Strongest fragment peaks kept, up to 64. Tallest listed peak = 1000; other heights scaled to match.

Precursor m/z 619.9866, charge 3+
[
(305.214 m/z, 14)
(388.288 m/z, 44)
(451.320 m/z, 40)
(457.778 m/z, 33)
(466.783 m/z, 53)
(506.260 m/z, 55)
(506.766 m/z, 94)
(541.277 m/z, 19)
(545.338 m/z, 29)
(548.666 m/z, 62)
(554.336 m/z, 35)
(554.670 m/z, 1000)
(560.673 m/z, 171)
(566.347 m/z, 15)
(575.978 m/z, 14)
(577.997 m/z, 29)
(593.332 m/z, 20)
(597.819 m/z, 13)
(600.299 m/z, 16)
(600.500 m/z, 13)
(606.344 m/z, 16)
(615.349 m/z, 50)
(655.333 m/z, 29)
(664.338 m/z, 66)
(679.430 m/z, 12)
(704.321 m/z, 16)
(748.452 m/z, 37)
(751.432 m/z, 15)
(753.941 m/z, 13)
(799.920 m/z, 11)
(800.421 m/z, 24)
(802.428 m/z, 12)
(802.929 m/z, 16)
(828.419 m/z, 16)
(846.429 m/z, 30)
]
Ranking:
* (tmtpro)-RRS(ph)LDS(ph)LDK(tmtpro) (confidence 0.50)
* (tmtpro)-RRS(ph)LDS(ph)IDK(tmtpro) (confidence 0.50)
Mass alone cannot separate the I and L versions.
Observed mass: 1856.938 Da
Ion assignments for the leading candidate: 305.214 = whole tag, 451.320 = y1, 457.778 = b5-H3PO4^2+, 506.766 = b5^2+, 541.277 = b6-H3PO4^2+, 566.347 = y2, 597.819 = b7-H3PO4^2+, 655.333 = b8-H3PO4^2+, 679.430 = y3, 704.321 = b8^2+, 748.452 = y4-H3PO4, 828.419 = y4-H2O, 846.429 = y4

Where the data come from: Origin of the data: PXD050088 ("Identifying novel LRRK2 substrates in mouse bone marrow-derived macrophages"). Origin (species): Mus musculus. Cleaved with trypsin. Instrument: Orbitrap Eclipse; fragmentation: CID.